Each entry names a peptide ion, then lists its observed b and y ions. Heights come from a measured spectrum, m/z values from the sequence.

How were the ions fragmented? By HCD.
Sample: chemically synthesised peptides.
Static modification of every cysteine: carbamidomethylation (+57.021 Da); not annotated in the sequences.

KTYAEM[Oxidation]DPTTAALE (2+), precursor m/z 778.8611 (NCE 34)
261.145	10000 (y2)
855.355	6499 (b7)
148.060	5801 (y1)
1296.578	2300 (b12)
593.293	1700 (b5)
464.250	1500 (b4)
740.328	1200 (b6)
1053.456	1000 (b9)
1225.541	1000 (b11)
476.708	900 (b8++)
527.232	900 (b9++)
577.755	900 (b10++)
613.274	900 (b11++)
332.182	800 (y3)
428.181	700 (b7++)
1154.503	700 (b10)
230.150	600 (b2)
393.213	600 (b3)
648.792	500 (b12++)
817.394	300 (y8)
403.219	200 (y4)
702.367	200 (y7)
952.408	200 (b8)

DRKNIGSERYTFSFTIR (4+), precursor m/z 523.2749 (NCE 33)
732.367	10000 (y12++)
389.251	4700 (y3)
623.351	3799 (y5)
703.857	3501 (y11++)
536.319	3401 (y4)
660.836	2400 (b11++)
514.273	2300 (b4)
175.119	1700 (y1)
734.371	1500 (b12++)
777.887	1500 (b13++)
788.910	1500 (y13++)
440.893	1200 (b11+++)
288.203	1000 (y2)
400.230	1000 (b3)
314.182	900 (b5++)
257.640	800 (b4++)
770.420	800 (y6)
268.663	500 (y4++)
518.927	500 (b13+++)
639.327	500 (b16+++)
489.916	400 (b12+++)
595.819	400 (y9++)
851.421	400 (b14++)
610.313	300 (b10++)
771.411	300 (b7)
272.135	200 (b2)
312.179	200 (y5++)
342.693	200 (b6++)
352.856	200 (b9+++)
386.209	200 (b7++)
407.211	200 (b10+++)
528.781	200 (b9++)
627.357	200 (b5)
195.129	100 (y3++)
871.467	100 (y7)
1034.531	100 (y8)

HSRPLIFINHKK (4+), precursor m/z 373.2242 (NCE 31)
352.714	10000 (b6++)
426.248	7700 (b7++)
704.420	5801 (b6)
296.172	4399 (b5++)
591.336	3301 (b5)
851.489	3000 (b7)
526.310	2200 (y4)
147.113	2100 (y1)
275.208	1899 (y2)
206.637	1200 (y3++)
381.199	1200 (b3)
539.811	1000 (b9++)
191.103	900 (b3++)
448.595	900 (b11+++)
482.790	900 (b8++)
639.394	700 (y5)
786.462	700 (y6)
225.098	600 (b2)
360.210	500 (b9+++)
393.735	500 (y6++)
451.610	400 (y11+++)
964.573	400 (b8)
239.630	300 (b4++)
450.277	300 (y7++)
608.341	300 (b10++)
1078.616	300 (b9)
263.658	200 (y4++)
405.896	200 (b10+++)

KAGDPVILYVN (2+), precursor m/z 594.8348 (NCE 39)
133.061	10000 (y1)
681.393	7202 (b7)
794.477	5298 (b8)
568.309	4399 (b6)
372.188	3899 (b4)
232.129	3601 (y2)
957.540	1500 (b9)
341.200	500 (b7++)
284.658	300 (b6++)
395.193	300 (y3)
397.742	300 (b8++)
469.241	300 (b5)
200.139	200 (b2)
257.161	200 (b3)
508.277	200 (y4)
1056.609	100 (b10)

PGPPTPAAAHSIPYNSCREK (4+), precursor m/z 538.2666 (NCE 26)
665.995	10000 (y18+++)
155.081	6001 (b2)
850.912	6001 (y15++)
949.963	6001 (y17++)
567.611	5000 (y15+++)
633.644	5000 (y17+++)
527.243	3999 (y8++)
679.319	3999 (y5)
464.223	3000 (y11+++)
627.301	3000 (y10++)
685.002	3000 (y19+++)
695.830	3000 (y11++)
549.291	2000 (b12++)
760.399	2000 (b9)
1053.478	2000 (y8)
147.113	1000 (y1)
252.134	1000 (b3)
492.749	1000 (b11++)
601.293	1000 (y16+++)
618.325	1000 (b7)
689.362	1000 (b8)
802.386	1000 (y14++)

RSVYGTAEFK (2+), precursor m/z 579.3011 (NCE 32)
864.421	10000 (b8)
294.181	5698 (y2)
147.113	3401 (y1)
735.378	2600 (b7)
1011.489	2000 (b9)
664.341	1100 (b6)
423.224	400 (y3)
494.261	400 (y4)
506.272	400 (b4)
563.294	400 (b5)
343.209	300 (b3)
1001.494	300 (y9)
332.674	200 (b6++)
652.330	200 (y6)
815.393	200 (y7)
368.193	100 (b7++)
432.714	100 (b8++)

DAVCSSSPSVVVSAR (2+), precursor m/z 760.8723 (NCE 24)
814.478	10000 (y8)
1075.574	6802 (y11)
618.306	6201 (y12++)
1235.605	5000 (y12)
901.510	4600 (y9)
988.542	4600 (y10)
286.140	3701 (b3)
187.071	2300 (b2)
333.188	2300 (y3)
531.325	2000 (y5)
667.840	1801 (y13++)
446.170	1700 (b4)
432.257	1600 (y4)
533.202	1000 (b5)
707.266	1000 (b7)
717.425	500 (y7)
246.156	400 (y2)
620.234	400 (b6)
175.119	300 (y1)
630.393	300 (y6)
990.420	300 (b10)
1089.488	300 (b11)
1188.557	300 (b12)
407.743	200 (y8++)

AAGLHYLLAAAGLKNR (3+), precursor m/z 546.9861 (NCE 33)
587.362	10000 (y5)
658.399	7300 (y6)
663.886	6899 (y12++)
729.437	6899 (y7)
329.703	4600 (y6++)
726.393	4500 (b7)
365.222	4399 (y7++)
417.257	3701 (y3)
839.477	3701 (b8)
910.515	3501 (b9)
595.356	3401 (y11++)
800.474	3401 (y8)
294.185	3101 (y5++)
200.103	2400 (b3)
981.552	2300 (b10)
450.246	2000 (b5)
613.309	2000 (b6)
143.081	1801 (b2)
748.938	1801 (y14++)
400.741	1600 (y8++)
513.825	1500 (y10++)
530.341	1500 (y4)
455.761	1300 (b9++)
1026.642	1300 (y10)
420.242	1200 (b8++)
175.119	1100 (y1)
289.162	1000 (y2)
913.558	1000 (y9)
784.457	800 (y15++)
313.187	600 (b4)
457.283	600 (y9++)